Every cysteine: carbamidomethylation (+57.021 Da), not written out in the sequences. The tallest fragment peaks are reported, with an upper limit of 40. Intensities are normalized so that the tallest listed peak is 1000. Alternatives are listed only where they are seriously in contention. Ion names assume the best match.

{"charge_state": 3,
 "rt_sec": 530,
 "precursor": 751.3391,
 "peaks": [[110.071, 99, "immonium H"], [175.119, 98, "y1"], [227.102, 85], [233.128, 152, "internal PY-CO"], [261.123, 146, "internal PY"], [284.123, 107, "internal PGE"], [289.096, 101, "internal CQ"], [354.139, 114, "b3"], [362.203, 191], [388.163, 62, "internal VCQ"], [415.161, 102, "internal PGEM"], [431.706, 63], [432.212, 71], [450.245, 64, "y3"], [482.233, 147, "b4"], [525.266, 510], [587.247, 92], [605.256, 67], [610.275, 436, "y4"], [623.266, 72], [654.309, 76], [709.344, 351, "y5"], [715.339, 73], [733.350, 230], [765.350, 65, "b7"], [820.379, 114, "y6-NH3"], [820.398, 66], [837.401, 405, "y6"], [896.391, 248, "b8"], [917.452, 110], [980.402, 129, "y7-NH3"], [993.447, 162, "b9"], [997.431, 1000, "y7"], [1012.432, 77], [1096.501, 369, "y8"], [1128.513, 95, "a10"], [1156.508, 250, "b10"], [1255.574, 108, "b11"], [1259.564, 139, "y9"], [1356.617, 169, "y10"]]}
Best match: DTHKPGEMPYVCQVCQFR - 0.99
Modifications: only the fixed ones
Calculated mass: 2250.9973 Da
Error: -0.8 ppm
Order not fixed by the main ion series: D1-H3, P5-E7, Q16-F17

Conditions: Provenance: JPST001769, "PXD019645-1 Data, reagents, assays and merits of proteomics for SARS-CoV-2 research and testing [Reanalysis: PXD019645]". The sample was digested using trypsin. The data come from Orbitrap Fusion Lumos.